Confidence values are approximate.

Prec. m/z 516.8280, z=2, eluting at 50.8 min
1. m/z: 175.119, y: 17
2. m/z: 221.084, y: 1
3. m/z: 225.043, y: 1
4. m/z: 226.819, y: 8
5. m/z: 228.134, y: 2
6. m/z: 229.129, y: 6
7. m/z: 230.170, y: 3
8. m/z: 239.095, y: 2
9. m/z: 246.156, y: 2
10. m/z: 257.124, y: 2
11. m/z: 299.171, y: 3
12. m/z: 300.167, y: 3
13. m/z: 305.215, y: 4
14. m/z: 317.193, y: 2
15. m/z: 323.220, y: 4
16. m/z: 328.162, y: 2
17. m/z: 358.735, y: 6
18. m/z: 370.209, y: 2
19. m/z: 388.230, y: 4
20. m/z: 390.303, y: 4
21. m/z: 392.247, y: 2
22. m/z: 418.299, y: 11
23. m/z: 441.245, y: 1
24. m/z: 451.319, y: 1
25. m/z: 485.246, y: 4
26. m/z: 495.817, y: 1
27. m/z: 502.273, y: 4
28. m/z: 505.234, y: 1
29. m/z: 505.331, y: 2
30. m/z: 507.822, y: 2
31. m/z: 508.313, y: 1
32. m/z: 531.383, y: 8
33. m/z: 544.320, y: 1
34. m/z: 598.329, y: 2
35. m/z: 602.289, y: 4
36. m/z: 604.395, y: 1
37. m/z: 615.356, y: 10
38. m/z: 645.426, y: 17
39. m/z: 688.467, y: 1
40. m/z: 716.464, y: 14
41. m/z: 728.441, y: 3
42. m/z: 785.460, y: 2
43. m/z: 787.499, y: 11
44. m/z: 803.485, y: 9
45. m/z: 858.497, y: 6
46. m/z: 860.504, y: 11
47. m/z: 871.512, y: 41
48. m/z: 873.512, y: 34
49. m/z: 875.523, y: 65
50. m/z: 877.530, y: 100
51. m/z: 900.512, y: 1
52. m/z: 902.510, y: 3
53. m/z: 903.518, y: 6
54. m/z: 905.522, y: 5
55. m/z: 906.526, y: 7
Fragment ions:
645.426	b3
175.119	y1
716.464	b4
418.299	b1
787.499	b5
615.356	y6
531.383	b2
229.129	y2-NH3
390.303	a1
485.246	y5-NH3
502.273	y5
305.215	tag ion
388.230	y4
300.167	y3-NH3
299.171	internal-LNA
317.193	y3
246.156	y2
370.209	internal-LNAA
507.822	parent-H2O^2+
598.329	y6-NH3
328.162	internal-NAAA
257.124	internal-NAA
508.313	parent-NH3^2+
688.467	a4
Likeliest peptide: (tmtpro)-ILNAAAR
Match probability: 99%
Alternatives: nothing close
Mods: a TMTpro tag on the N-terminus
Error: +0.2 ppm
Cleavages seen: 6 of 6
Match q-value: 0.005
Measured neutral mass: 1031.641 Da
Order not shown by the fragments: none

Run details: Digestion of the proteins employed trypsin. For these measurements the instrument was Orbitrap Fusion Lumos.